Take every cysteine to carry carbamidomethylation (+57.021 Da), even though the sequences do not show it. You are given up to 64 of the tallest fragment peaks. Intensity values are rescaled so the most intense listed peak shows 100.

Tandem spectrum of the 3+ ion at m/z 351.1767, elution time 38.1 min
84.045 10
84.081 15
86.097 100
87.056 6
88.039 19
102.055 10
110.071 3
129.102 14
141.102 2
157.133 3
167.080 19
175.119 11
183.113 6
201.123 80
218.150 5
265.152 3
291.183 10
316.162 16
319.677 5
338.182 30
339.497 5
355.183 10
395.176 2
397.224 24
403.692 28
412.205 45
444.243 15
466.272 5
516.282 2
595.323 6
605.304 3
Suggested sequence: DLNNEKYR
Match confidence: 0.99
Molecular formula: C44H70N14O16; Theoretical neutral mass: 1050.5094 Da; Precursor error: -1.1 ppm; Explained intensity: 73%; Protein's organism: Pseudomonas putida; Precursor neutral mass: 1050.508 Da
Ions assigned:
84.045 10 immonium E-H2O
84.081 15 immonium K-NH3
86.097 100 immonium L/I
87.056 6 immonium N
88.039 19 a1
102.055 10 immonium E
110.071 3 n/a
129.102 14 n/a
141.102 2 n/a
157.133 3 n/a
167.080 19 n/a
175.119 11 y1
183.113 6 n/a
201.123 80 a2
218.150 5 n/a
265.152 3 n/a
291.183 10 n/a
316.162 16 n/a
319.677 5 n/a
338.182 30 y2
339.497 5 n/a
355.183 10 y5++
395.176 2 n/a
397.224 24 n/a
403.692 28 y6-NH3++
412.205 45 y6++
444.243 15 n/a
466.272 5 y3
516.282 2 n/a
595.323 6 y4
605.304 3 n/a

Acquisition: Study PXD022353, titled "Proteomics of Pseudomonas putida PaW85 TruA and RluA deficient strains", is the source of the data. The sample comes from Pseudomonas putida KT2440. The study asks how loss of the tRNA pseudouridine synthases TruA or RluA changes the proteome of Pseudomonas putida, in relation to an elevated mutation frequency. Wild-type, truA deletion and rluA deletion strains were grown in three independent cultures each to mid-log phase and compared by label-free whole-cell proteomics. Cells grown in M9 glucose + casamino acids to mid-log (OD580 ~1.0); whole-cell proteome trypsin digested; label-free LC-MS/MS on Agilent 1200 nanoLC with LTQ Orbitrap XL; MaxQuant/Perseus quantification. Experimental condition: strain: PaW85 (KT2440 isogenic); material: whole cells; genotype: rluA deletion; medium: M9 glucose + casamino acids; time: mid-log phase. The peptides result from digestion with trypsin. Spectra from LTQ Orbitrap XL.